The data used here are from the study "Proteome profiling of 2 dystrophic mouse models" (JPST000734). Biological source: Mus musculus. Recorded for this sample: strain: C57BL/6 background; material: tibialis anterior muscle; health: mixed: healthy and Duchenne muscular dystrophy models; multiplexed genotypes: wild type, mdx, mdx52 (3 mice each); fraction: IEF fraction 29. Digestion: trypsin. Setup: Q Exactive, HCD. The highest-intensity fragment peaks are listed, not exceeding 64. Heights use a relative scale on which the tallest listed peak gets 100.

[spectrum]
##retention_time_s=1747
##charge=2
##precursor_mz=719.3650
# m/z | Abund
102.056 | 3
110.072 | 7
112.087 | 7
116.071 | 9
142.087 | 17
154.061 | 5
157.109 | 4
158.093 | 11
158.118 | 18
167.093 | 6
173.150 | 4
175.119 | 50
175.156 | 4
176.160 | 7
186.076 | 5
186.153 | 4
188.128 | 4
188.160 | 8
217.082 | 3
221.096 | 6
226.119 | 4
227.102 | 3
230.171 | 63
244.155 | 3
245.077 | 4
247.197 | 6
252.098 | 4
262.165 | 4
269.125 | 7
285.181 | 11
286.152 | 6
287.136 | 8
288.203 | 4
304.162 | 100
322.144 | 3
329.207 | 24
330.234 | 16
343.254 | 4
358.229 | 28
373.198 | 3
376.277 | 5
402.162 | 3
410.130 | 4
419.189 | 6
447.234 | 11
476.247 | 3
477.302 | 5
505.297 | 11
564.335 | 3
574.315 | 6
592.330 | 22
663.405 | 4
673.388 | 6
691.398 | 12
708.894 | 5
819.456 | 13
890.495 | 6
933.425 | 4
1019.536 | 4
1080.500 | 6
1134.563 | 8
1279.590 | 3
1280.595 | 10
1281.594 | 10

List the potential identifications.
(+229.16)-QFSVQAEDER
Estimated confidence: high, 99%
Alternatives: none

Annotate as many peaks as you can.
102.056 is imm E | 112.087 is imm R-NH3 | 157.109 is y1-H2O | 158.093 is y1-NH3 | 175.119 is y1 | 217.082 is int. ED-CO | 230.171 is whole tag | 245.077 is int. ED | 286.152 is y2-H2O | 287.136 is y2-NH3 | 304.162 is y2 | 330.234 is a1 | 358.229 is b1 | 402.162 is y3-NH3 | 419.189 is y3 | 477.302 is a2 | 505.297 is b2 | 564.335 is a3 | 574.315 is b3-H2O | 592.330 is b3 | 663.405 is a4 | 673.388 is b4-H2O | 691.398 is b4 | 819.456 is b5 | 890.495 is b6 | 933.425 is y8 | 1019.536 is b7 | 1080.500 is y9 | 1134.563 is b8